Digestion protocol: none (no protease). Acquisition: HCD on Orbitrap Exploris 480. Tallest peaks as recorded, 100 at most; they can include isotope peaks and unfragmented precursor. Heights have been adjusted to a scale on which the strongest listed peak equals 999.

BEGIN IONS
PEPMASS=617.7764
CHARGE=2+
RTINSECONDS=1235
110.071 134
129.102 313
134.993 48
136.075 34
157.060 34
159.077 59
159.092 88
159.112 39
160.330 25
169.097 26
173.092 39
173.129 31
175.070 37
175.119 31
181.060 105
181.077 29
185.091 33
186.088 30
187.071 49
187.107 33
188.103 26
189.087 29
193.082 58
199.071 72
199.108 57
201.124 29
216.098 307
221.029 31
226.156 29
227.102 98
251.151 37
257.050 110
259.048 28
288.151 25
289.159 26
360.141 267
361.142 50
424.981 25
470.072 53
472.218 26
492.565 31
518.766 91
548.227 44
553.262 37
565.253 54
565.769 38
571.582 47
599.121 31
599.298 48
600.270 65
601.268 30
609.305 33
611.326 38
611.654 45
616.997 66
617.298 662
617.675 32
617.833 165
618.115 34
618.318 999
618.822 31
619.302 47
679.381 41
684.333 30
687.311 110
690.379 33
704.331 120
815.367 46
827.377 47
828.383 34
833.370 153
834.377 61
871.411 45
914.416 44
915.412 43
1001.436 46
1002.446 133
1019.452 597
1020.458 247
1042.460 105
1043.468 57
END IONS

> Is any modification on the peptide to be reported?
The answer is no.

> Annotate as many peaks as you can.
{"193.082": "y2", "548.227": "y6", "704.331": "y7", "833.370": "y8", "1019.452": "y9", "216.098": "b2", "687.311": "b5", "871.411": "b7", "1042.460": "b9", "565.253": "b10(2+)", "175.070": "y2-H2O", "815.367": "y8-H2O", "1001.436": "y9-H2O", "1002.446": "y9-NH3", "199.071": "b2-NH3", "188.103": "a2", "185.091": "int PS", "159.092": "immonium W", "834.377": "y8 M+1", "1020.458": "y9 M+1", "1043.468": "b9 M+1"}

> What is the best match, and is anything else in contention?
SQWERPSGNSS
Estimated probability: 0.99

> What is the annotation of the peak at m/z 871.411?
You are looking at b7 at m/z 871.411, which corresponds to the first 7 residues (SQWERPS), charge 1+.

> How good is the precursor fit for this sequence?
The mass error is +0.7 ppm, as the calculated m/z is 617.7760.

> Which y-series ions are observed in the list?
y2, y6, y7, y8 and y9.